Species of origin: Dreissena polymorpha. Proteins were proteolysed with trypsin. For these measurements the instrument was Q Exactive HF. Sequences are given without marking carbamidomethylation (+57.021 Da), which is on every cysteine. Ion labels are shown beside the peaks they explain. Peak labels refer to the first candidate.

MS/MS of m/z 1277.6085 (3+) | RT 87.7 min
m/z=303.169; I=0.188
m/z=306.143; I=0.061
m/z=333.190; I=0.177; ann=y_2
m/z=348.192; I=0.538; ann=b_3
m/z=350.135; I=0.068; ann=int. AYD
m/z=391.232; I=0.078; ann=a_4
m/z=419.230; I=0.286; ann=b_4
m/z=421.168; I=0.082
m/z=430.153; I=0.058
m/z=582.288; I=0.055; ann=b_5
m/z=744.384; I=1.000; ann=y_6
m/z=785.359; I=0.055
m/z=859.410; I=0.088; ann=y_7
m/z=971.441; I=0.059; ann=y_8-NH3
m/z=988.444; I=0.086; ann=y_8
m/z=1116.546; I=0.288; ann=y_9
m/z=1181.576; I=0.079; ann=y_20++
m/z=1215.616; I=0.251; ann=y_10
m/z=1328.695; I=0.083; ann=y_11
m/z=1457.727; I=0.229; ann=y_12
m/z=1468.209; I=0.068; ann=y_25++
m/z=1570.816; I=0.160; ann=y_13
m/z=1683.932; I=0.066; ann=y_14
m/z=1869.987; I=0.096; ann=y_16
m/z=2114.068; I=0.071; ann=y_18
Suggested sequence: ALYAYDAQDTDELTFN(+0.98)EGEIIEIVKEDPAGWWK (50%); or ALYAYDAQDTDELTFNEGEIIEIVKEDPAGWWK with an M+1 precursor (40%)
Deamidation and a 13C precursor both add about 1 Da.
Protein's organism: Dreissena polymorpha